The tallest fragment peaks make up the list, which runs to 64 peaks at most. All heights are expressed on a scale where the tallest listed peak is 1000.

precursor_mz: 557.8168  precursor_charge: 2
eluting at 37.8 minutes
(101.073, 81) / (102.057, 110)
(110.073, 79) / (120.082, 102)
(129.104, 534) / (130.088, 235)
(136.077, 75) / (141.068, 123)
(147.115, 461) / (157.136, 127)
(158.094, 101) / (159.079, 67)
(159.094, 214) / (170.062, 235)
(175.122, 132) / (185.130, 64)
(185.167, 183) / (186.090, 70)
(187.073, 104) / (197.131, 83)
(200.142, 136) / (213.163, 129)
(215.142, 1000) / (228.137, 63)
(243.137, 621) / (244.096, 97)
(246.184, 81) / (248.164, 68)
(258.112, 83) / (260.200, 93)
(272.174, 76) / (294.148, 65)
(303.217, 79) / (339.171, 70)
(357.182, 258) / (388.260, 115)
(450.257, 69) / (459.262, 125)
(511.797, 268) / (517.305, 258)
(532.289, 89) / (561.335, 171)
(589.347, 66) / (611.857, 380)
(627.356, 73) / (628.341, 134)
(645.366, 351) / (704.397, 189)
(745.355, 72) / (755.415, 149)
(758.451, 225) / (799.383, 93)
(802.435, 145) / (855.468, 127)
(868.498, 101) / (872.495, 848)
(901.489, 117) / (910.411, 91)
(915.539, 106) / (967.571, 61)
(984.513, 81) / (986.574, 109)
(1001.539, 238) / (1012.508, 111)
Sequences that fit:
#1 LENLQEQIK [confident]
Elemental formula: C48H83N13O17
Calculated mass: 1113.6030 Da
Precursor error: +14.4 ppm
Intensity explained: 57%
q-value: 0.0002
Protein: Replication-associated protein (BN424_pb0010, A0A1Z5AZE7)
Protein positions: 220-228
Protein's organism: Carnobacterium maltaromaticum
Neutral mass: 1113.619 Da
Identified fragments: immonium Q (101.073), immonium E (102.057), y1-18 (129.104), y1-17 (130.088), y1 (147.115), internal NL-28 (200.142), a2 (215.142), internal NL (228.137), b2 (243.137), internal EN (244.096), internal QE (258.112), y2 (260.200), b3-18 (339.171), b3 (357.182), y3 (388.260), y4 (517.305), y5-18 (627.356), y5-17 (628.341), y5 (645.366), y6 (758.451), y7-17 (855.468), y7 (872.495), y8-17 (984.513), y8 (1001.539)

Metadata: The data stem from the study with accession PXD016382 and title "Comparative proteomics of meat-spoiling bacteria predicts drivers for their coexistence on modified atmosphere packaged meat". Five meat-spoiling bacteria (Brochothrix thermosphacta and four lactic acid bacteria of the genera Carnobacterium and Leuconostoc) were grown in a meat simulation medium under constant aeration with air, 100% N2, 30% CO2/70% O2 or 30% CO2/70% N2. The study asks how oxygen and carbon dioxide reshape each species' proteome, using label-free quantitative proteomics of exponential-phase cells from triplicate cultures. Conditions of this sample: material: bacterial cells; medium: meat simulation medium; time: exponential growth phase. Cleavage enzyme: trypsin. For these measurements the instrument was Q Exactive HF-X and fragmentation was done by HCD.